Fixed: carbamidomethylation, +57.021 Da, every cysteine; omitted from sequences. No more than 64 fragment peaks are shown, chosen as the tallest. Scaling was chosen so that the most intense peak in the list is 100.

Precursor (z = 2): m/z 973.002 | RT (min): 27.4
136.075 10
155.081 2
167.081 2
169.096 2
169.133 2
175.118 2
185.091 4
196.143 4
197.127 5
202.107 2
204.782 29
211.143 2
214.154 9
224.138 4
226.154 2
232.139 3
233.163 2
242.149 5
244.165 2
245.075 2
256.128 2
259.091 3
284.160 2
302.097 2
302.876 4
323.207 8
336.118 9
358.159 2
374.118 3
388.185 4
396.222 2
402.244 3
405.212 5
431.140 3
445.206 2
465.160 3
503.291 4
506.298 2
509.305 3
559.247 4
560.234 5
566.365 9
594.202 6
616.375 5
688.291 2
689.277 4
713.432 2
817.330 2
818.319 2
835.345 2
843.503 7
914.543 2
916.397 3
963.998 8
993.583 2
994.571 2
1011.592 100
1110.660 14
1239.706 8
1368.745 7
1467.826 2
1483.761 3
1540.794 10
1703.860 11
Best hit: QLYGDEEVPAGGIITGIGR (confidence 99%)
Theoretical neutral mass: 1943.9953 Da
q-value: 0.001
From protein: Methylcrotonoyl-CoA carboxylase beta chain, mitochondrial (Mccc2, Q3ULD5)
Measured neutral mass: 1943.989 Da
Peaks accounted for: imm. Y at 136.075 | internal-PA at 169.096 | internal-VP-CO at 169.133 | y1 at 175.118 | internal-VP at 197.127 | a2 at 214.154 | b2-H2O at 224.138 | y2 at 232.139 | b2 at 242.149 | internal-DE at 245.075 | internal-EE at 259.091 | internal-GDE at 302.097 | internal-YGD at 336.118 | internal-EEV at 358.159 | internal-DEE at 374.118 | b3-NH3 at 388.185 | internal-PAGGI at 396.222 | y4 at 402.244 | b3 at 405.212 | internal-GDEE at 431.140 | b4-NH3 at 445.206 | internal-YGDE at 465.160 | y5 at 503.291 | y11 2+ at 506.298 | internal-PAGGII at 509.305 | b5-H2O at 559.247 | b5-NH3 at 560.234 | y6 at 616.375 | b6-H2O at 688.291 | b6-NH3 at 689.277 | b7-H2O at 817.330 | b7-NH3 at 818.319 | b7 at 835.345 | y9 at 843.503 | y10 at 914.543 | b8-H2O at 916.397 | precursor-H2O 2+ at 963.998 | y11-H2O at 993.583 | y11-NH3 at 994.571 | y11 at 1011.592 | y12 at 1110.660 | y13 at 1239.706 | y14 at 1368.745 | y15 at 1483.761 | y16 at 1540.794 | y17 at 1703.860

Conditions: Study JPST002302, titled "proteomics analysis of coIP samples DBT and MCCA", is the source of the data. Species of origin: Mus musculus. The protease here was trypsin. For these measurements the instrument was Q Exactive and fragmentation was done by HCD.